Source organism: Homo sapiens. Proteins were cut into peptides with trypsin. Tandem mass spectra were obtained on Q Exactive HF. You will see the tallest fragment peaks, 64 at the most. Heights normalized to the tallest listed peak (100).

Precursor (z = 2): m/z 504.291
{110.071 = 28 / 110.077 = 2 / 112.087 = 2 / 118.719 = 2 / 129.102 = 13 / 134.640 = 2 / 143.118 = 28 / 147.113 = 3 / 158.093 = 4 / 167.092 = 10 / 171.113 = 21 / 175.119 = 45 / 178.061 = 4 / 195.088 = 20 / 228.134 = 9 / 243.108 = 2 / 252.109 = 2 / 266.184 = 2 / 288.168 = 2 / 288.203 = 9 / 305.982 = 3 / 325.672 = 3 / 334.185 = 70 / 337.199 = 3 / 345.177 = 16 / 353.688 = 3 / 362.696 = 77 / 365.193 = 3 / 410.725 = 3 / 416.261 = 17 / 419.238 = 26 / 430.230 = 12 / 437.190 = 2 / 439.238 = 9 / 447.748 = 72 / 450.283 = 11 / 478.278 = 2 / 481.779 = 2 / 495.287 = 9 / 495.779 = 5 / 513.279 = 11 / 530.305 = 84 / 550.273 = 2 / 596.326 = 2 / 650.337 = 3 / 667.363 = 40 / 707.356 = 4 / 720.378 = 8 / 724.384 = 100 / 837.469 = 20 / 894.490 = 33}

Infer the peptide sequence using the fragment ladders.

Neutral precursor mass: 1006.567 Da, from m/z 504.291 at charge 2+.

y ladder (C-terminus first), start = water + proton (19.018):
y1 175.119: +156.101 = R
y2 288.203: +113.084 = L/I
y3 416.261: +128.058 = Q
y4 530.305: +114.044 = N
y5 667.363: +137.058 = H
y6 724.384: +57.021 = G
y7 837.469: +113.085 = L/I
y8 894.490: +57.021 = G
Subtract the last y ion from the whole peptide (MH+): 113.08 = L/I

b ladder, read from the N-terminal end, beginning with a proton (1.007):
b2 171.113: +170.106 = possibly A + V, or G + L/I (order not shown)
b? 478.278: +307.165 = a gap, left open
b? 720.378: +242.100 = possibly N + Q (order not shown)
What remains between the final b ion and the whole peptide (MH+, less water)? 269.19 = possibly L/I + R (order not shown)

The sequence assigned to this spectrum is LGLGHNQIR, and its computed mass is 1006.567 Da. Note that the steps do not separate L from I.

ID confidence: 99%
Interpreted peaks: 724.384 y6, 530.305 y4, 362.696 y6^2+, 447.748 y8^2+, 334.185 y5^2+, 175.119 y1, 667.363 y5, 894.490 y8, 110.071 imm. H, 143.118 a2, 419.238 y7^2+, 171.113 b2, 837.469 y7, 195.088 int(GH), 416.261 y3, 513.279 y4-NH3, 450.283 a5, 167.092 int(GH-CO), 228.134 int(GLG), 439.238 y8-NH3^2+, 495.287 parent-H2O^2+, 288.203 y2, 720.378 b7, 495.779 parent-NH3^2+, 707.356 y6-NH3, 158.093 y1-NH3, 410.725 y7-NH3^2+, 325.672 y5-NH3^2+, 365.193 int(GLGH), 650.337 y5-NH3, 266.184 b3-H2O, 437.190 int(GHNQ), 252.109 int(HN), 243.108 int(NQ), 478.278 b5, 112.087 imm. R-NH3